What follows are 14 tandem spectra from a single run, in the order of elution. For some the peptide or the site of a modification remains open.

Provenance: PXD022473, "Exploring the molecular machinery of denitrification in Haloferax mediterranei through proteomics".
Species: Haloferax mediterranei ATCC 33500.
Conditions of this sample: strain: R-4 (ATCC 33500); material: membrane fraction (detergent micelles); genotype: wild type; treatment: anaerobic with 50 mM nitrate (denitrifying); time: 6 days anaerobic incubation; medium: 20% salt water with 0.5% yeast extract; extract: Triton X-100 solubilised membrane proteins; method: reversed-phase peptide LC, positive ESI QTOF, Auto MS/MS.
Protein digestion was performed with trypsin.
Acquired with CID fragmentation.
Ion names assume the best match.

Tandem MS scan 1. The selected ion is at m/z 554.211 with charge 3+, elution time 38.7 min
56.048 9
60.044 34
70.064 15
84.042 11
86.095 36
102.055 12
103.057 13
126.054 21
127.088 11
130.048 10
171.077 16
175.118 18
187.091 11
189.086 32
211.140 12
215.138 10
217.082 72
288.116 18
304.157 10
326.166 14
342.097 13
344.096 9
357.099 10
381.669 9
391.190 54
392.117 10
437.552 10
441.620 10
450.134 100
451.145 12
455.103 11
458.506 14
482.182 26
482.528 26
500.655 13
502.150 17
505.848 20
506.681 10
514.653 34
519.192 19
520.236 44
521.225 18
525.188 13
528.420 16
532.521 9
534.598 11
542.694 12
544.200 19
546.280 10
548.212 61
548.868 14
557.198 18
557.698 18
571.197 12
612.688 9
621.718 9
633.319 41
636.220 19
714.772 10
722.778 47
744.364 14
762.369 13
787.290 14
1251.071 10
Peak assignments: 175.118 is y_1; 304.157 is y_2; 391.190 is y_3; 520.236 is y_4; 633.319 is y_5; 762.369 is y_6; 458.506 is y_11^3; 722.778 is y_12^2; 482.182 is y_12^3; 787.290 is y_13^2; 217.082 is b_2; 288.116 is b_3; 744.364 is y_6-H2O; 60.044 is a_1; 189.086 is a_2; 548.212 is precursor-H2O^3; 86.095 is L/I immonium; 102.055 is E immonium
Matches:
- SEAEEEADELESER plus a calcium ion in place of two protons (+37.947 Da), site not determined	very likely
From protein: ATP synthase subunit H (atpH, I3R1C5)

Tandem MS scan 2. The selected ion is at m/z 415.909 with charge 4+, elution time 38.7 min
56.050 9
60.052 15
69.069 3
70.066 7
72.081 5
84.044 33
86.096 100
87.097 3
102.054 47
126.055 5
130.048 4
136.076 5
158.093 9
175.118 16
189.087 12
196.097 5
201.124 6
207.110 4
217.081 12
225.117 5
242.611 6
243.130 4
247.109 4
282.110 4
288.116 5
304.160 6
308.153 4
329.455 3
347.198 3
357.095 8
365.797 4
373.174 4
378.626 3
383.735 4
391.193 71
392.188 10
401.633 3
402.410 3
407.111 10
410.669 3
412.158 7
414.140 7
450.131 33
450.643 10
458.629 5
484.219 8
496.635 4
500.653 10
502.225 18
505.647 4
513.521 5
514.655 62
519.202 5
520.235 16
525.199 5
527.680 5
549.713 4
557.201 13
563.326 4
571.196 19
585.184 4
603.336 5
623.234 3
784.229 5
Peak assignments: 175.118 is y_1; 304.160 is y_2; 391.193 is y_3; 196.097 is y_3^2; 520.235 is y_4; 217.081 is b_2; 288.116 is b_3; 784.229 is b_7; 158.093 is y_1-NH3; 502.225 is y_4-H2O; 308.153 is y_5-H2O^2; 373.174 is y_6-NH3^2; 189.087 is a_2; 84.044 is E-H2O immonium; 86.096 is L/I immonium; 102.054 is E immonium
Matches:
- SEAEEEADELESER with a calcium ion in place of two protons (+37.947 Da) (unlocalised)	very likely
From protein: ATP synthase subunit H (atpH, I3R1C5)

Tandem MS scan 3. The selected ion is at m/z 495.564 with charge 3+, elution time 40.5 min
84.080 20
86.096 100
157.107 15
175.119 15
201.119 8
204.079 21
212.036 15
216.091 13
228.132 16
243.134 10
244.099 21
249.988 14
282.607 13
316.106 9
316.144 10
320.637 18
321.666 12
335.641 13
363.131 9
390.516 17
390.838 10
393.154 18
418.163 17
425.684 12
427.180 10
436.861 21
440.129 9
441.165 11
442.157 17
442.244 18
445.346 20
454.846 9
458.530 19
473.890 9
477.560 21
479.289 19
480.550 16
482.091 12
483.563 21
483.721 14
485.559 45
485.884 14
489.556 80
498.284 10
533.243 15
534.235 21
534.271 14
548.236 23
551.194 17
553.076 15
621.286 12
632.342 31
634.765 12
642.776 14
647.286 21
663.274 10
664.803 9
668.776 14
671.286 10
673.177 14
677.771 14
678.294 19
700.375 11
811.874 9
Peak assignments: 175.119 is y_1; 632.342 is y_5; 390.516 is y_9^3; 642.776 is y_10^2; 700.375 is b_6; 427.180 is b_7^2; 483.721 is b_8^2; 548.236 is b_9^2; 442.157 is y_7-NH3^2; 418.163 is b_7-H2O^2; 647.286 is b_11-NH3^2; 489.556 is precursor-H2O^3; 86.096 is L/I immonium
Matches:
- LSDLRDDLESQR + a potassium ion in place of a proton (+37.956 Da) (site open)	very likely
From protein: HEAT repeat domain-containing protein (HFX_1018, I3R3C6)

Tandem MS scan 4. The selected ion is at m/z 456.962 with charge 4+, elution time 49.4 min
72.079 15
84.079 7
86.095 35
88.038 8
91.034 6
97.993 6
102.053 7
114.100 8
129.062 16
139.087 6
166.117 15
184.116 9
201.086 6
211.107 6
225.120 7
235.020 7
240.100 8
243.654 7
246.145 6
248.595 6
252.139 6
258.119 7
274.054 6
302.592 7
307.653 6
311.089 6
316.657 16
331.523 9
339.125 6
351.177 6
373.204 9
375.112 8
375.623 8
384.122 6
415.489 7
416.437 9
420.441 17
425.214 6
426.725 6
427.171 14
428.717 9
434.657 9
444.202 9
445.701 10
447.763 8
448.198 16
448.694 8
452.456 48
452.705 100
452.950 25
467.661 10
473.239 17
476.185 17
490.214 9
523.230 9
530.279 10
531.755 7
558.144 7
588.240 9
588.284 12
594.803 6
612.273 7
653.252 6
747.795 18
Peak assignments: 166.117 is y_2^2; 252.139 is y_4^2; 316.657 is y_5^2; 373.204 is y_6^2; 473.239 is y_8^2; 490.214 is y_12^3; 523.230 is y_13^3; 307.653 is y_5-H2O^2; 428.717 is y_7-H2O^2; 240.100 is b_2-H2O; 102.053 is a_1; 452.456 is precursor-H2O^4; 452.705 is precursor-NH3^4; 201.086 is internal-AE; 72.079 is V immonium; 86.095 is L/I immonium; 88.038 is D immonium
Matches:
- EQVENELAELEGDRR with a calcium ion in place of two protons (+37.947 Da); the site is not settled	very likely
From protein: A-type ATP synthase subunit E (atpE, I3R1C8)

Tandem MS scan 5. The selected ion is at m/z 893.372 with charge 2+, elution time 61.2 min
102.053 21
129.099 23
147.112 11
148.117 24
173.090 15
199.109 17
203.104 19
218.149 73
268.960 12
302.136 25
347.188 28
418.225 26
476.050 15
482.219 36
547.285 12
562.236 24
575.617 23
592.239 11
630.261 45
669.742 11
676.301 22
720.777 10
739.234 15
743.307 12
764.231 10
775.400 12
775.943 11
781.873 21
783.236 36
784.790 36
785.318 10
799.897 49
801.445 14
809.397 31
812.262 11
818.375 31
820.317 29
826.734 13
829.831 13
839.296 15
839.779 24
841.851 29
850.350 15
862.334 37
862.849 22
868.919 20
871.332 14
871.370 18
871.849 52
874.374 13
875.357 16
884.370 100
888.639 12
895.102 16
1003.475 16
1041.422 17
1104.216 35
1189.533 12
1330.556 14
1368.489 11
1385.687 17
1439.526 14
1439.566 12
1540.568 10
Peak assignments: 147.112 is y_1; 218.149 is y_2; 347.188 is y_3; 418.225 is y_4; 676.301 is y_6; 1003.475 is y_9; 173.090 is b_2; 302.136 is b_3; 630.261 is b_6; 783.236 is b_7; 1368.489 is b_12; 1439.566 is b_13; 129.099 is y_1-H2O; 884.370 is precursor-H2O^2; 102.053 is E immonium
Matches:
- TAEQEADDIVEEAEAK plus a calcium ion in place of two protons (+37.947 Da), site not determined	very likely
From protein: ATP synthase subunit H (atpH, I3R1C5)

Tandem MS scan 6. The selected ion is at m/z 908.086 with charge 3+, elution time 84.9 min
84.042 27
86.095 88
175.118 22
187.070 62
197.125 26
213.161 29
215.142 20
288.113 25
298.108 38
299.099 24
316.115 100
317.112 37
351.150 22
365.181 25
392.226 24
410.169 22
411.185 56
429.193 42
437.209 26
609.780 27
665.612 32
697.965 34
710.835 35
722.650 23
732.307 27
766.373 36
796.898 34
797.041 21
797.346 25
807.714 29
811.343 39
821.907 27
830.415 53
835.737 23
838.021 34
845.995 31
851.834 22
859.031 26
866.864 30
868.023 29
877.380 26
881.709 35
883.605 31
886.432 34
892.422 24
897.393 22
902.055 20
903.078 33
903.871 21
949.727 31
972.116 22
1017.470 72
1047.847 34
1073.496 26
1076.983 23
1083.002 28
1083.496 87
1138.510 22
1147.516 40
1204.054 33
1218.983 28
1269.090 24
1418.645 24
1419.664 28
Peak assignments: 175.118 is y_1; 609.780 is y_10^2; 766.373 is y_13^2; 830.415 is y_14^2; 1017.470 is y_17^2; 1083.002 is y_18^2; 1147.516 is y_19^2; 1204.054 is y_20^2; 187.070 is b_2; 316.115 is b_3; 429.193 is b_4; 365.181 is y_6-NH3^2; 821.907 is y_14-NH3^2; 1138.510 is y_19-H2O^2; 298.108 is b_3-H2O; 411.185 is b_4-H2O; 86.095 is L/I immonium
Matches:
- EGEIEMDMQQILSDEEVN(deam)DKNVR	toss-up
- EGEIEMDMQQILSDEEVNDKN(deam)VR	toss-up

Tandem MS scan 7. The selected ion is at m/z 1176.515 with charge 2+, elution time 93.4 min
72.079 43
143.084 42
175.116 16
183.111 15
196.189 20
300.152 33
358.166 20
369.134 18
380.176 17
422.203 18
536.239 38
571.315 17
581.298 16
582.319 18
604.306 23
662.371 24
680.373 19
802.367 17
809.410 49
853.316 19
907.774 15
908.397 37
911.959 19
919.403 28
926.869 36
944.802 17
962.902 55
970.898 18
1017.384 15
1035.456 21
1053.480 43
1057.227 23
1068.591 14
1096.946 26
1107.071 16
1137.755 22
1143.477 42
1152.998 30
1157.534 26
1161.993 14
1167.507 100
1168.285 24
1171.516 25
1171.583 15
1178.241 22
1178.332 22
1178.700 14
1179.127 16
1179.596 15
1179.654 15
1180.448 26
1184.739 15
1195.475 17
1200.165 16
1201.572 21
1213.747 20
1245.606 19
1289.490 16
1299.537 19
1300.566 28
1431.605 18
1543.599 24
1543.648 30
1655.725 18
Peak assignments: 175.116 is y_1; 581.298 is y_5; 680.373 is y_6; 809.410 is y_7; 1053.480 is y_9; 926.869 is y_16^2; 571.315 is b_6; 908.397 is b_9; 1299.537 is b_12; 1543.599 is b_14; 662.371 is y_6-H2O; 1035.456 is y_9-H2O; 183.111 is b_2-H2O; 1167.507 is precursor-H2O^2; 300.152 is internal-LDA; 72.079 is V immonium
Matches:
- SLLDAAAVEFEDEDEVSVYGR and a calcium ion in place of two protons (+37.947 Da), position not fixed by the fragments	long shot

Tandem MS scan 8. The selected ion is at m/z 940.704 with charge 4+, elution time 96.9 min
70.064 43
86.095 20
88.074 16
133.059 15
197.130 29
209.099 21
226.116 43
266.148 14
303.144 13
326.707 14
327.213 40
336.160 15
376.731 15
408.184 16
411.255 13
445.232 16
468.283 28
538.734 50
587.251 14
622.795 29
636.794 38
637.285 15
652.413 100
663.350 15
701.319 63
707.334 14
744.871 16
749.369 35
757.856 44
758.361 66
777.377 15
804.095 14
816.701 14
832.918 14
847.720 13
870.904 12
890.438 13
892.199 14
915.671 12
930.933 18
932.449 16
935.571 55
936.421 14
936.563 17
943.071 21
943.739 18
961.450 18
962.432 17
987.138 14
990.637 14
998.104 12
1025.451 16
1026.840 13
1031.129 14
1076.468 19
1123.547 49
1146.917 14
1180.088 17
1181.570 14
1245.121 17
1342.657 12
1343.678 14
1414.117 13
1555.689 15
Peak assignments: 652.413 is y_6; 326.707 is y_6^2; 935.571 is y_9; 468.283 is y_9^2; 961.450 is y_18^2; 1123.547 is y_21^2; 1180.088 is y_22^2; 1342.657 is y_25^2; 209.099 is b_2; 445.232 is b_4; 962.432 is b_9; 1076.468 is b_11; 538.734 is b_11^2; 587.251 is b_12^2; 636.794 is b_13^2; 701.319 is b_14^2; 757.856 is b_15^2; 777.377 is b_22^3; 411.255 is y_8-NH3^2; 707.334 is y_14-NH3^2; 197.130 is internal-PV; 226.116 is internal-PQ; 70.064 is P immonium; 86.095 is L/I immonium; 758.361 is b_15^2+i
Matches:
- HAVHPGESM(ox)GGPVELPQVWAFSADDGDPSVPGPILR + a sodium ion in place of a proton (+21.982 Da) (site open)	toss-up

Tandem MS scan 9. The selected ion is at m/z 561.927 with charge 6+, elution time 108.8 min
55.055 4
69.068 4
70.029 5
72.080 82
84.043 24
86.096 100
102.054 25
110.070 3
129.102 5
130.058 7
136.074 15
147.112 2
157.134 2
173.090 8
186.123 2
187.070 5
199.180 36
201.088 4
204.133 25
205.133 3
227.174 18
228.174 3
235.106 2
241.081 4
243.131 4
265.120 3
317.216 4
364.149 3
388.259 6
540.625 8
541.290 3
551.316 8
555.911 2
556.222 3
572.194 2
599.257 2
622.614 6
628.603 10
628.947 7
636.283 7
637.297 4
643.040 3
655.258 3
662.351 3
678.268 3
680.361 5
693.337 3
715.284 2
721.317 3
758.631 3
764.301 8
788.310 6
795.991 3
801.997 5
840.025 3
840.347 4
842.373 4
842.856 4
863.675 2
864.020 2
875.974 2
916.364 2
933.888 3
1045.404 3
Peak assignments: 147.112 is y_1; 204.133 is y_2; 317.216 is y_3; 388.259 is y_4; 551.316 is y_5; 680.361 is y_6; 842.373 is y_15^2; 628.603 is y_17^3; 227.174 is b_2; 636.283 is b_11^2; 129.102 is y_1-H2O; 186.123 is y_2-H2O; 662.351 is y_6-H2O; 933.888 is y_17-NH3^2; 199.180 is a_2; 173.090 is internal-EA-CO; 187.070 is internal-EG; 201.088 is internal-EA; 235.106 is internal-YA; 243.131 is internal-LE; 364.149 is internal-EYA; 72.080 is V immonium; 84.043 is E-H2O immonium; 86.096 is L/I immonium; 102.054 is E immonium; 110.070 is H immonium; 136.074 is Y immonium; 228.174 is b_2+i
Matches:
- ILEEGEEARDELVAEAEDHIDDAVEYAIGK with a calcium ion in place of two protons (+37.947 Da) (unlocalised)	toss-up

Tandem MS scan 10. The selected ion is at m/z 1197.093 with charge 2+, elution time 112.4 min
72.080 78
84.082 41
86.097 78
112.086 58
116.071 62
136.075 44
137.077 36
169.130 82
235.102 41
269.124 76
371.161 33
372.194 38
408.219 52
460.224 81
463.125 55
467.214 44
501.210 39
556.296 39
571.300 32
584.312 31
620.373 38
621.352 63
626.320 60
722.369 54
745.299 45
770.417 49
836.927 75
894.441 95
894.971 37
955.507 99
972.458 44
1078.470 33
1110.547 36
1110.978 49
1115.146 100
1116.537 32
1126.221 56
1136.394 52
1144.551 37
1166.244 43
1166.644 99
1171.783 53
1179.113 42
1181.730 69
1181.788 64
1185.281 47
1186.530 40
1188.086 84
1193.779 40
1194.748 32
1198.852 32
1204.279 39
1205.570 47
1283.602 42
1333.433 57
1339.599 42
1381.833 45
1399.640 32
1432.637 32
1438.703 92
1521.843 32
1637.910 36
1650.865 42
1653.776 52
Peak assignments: none
Matches: no reliable match

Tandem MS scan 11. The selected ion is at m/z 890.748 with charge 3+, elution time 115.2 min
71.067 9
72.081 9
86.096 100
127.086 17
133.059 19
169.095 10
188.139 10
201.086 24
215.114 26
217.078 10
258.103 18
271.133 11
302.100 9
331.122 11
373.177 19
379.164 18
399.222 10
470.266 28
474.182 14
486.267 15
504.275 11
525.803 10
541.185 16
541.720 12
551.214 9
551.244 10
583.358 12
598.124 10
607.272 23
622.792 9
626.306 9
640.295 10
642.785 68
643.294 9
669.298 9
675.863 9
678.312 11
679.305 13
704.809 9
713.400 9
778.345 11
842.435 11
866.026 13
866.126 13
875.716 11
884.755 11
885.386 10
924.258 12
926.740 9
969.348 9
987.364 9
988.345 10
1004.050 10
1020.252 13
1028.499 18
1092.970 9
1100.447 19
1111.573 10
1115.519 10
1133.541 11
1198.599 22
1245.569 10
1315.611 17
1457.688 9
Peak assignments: none
Matches: no peptide assigned

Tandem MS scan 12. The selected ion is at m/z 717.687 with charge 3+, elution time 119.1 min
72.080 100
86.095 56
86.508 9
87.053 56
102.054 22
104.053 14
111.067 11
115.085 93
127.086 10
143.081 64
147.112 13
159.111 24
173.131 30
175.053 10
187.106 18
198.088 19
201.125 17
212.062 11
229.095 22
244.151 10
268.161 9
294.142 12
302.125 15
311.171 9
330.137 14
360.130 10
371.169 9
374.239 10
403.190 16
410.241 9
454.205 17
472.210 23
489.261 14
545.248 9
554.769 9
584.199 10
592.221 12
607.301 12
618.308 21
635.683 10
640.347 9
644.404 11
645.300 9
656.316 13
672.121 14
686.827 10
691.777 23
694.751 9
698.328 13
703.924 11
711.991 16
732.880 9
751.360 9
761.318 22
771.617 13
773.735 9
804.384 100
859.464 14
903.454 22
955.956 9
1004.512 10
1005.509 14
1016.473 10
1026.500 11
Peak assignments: 147.112 is y_1; 374.239 is y_3; 489.261 is y_4; 618.308 is y_5; 804.384 is y_6; 903.454 is y_7; 1004.512 is y_8; 143.081 is b_1; 371.169 is b_3; 472.210 is b_4; 454.205 is b_4-H2O; 1016.473 is b_9-NH3; 115.085 is a_1; 159.111 is internal-SV-CO; 187.106 is internal-SV; 201.125 is internal-TV; 229.095 is internal-NN; 72.080 is V immonium; 86.095 is L/I immonium; 102.054 is E immonium
Matches:
- (carb)-VNNTFDSVLNTVWEDNLK	very likely
Monoisotopic mass: 2150.0280 Da; From protein: A-type ATP synthase subunit E (atpE, I3R1C8); Stretches of unproven order: F5-N10, N16-L17

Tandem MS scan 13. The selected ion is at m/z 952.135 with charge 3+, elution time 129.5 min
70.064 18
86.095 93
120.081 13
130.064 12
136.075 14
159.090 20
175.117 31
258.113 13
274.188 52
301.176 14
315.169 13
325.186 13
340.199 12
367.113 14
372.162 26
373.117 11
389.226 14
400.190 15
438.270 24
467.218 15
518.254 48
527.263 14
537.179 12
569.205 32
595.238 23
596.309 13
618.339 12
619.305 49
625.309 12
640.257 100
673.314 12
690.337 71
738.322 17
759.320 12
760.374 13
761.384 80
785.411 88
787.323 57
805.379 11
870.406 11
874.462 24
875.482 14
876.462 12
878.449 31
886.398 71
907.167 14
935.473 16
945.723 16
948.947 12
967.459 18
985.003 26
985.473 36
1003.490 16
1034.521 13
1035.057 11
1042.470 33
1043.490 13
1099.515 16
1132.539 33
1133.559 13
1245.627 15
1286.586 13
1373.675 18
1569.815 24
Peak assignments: 175.117 is y_1; 274.188 is y_2; 518.254 is y_4; 619.305 is y_5; 690.337 is y_6; 761.384 is y_7; 874.462 is y_8; 1003.490 is y_9; 1132.539 is y_10; 1245.627 is y_11; 1373.675 is y_13; 1569.815 is y_15; 785.411 is y_15^2; 878.449 is y_16^2; 935.473 is y_18^2; 985.003 is y_19^2; 1034.521 is y_20^2; 640.257 is b_7; 787.323 is b_8; 886.398 is b_9; 985.473 is b_10; 1042.470 is b_11; 1099.515 is b_12; 673.314 is y_6-NH3; 967.459 is b_10-H2O; 325.186 is internal-PVGA; 438.270 is internal-PVGAI; 70.064 is P immonium; 86.095 is L/I immonium; 120.081 is F immonium; 159.090 is W immonium
Matches:
- N(-nh3)GDIDAAFVVGGWPVGAIEELAATEDVR	toss-up

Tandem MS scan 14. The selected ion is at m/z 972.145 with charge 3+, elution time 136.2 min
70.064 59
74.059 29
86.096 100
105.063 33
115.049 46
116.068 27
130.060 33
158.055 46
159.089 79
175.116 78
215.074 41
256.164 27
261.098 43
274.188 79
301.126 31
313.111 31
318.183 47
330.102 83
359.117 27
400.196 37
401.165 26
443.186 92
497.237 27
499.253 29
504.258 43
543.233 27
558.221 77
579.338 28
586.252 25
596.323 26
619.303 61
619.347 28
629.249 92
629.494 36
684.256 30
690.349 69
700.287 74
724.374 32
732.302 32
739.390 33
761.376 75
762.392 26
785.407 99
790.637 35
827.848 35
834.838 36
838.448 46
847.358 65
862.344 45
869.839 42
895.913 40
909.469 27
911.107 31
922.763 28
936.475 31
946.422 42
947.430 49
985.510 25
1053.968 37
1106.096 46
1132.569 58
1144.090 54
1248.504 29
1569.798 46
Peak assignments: 175.116 is y_1; 274.188 is y_2; 619.303 is y_5; 690.349 is y_6; 761.376 is y_7; 1132.569 is y_10; 1569.798 is y_15; 785.407 is y_15^2; 158.055 is b_1; 215.074 is b_2; 330.102 is b_3; 443.186 is b_4; 558.221 is b_5; 629.249 is b_6; 700.287 is b_7; 847.358 is b_8; 946.422 is b_9; 985.510 is y_9-H2O; 130.060 is a_1; 115.049 is internal-GG; 256.164 is internal-VVG; 301.126 is internal-GGW; 400.196 is internal-VGGW; 401.165 is internal-GDID; 70.064 is P immonium; 74.059 is T immonium; 86.096 is L/I immonium; 159.089 is W immonium; 947.430 is b_9+i
Matches:
- (carb)-NGDIDAAFVVGGWPVGAIEELAATEDVR	very likely
Monoisotopic mass: 2913.4145 Da; From protein: C4-dicarboxylate ABC transporter substrate-binding protein (imp, I3R8S8); Stretches of unproven order: V10-W13, P14-I18, E19-L21, T24-D26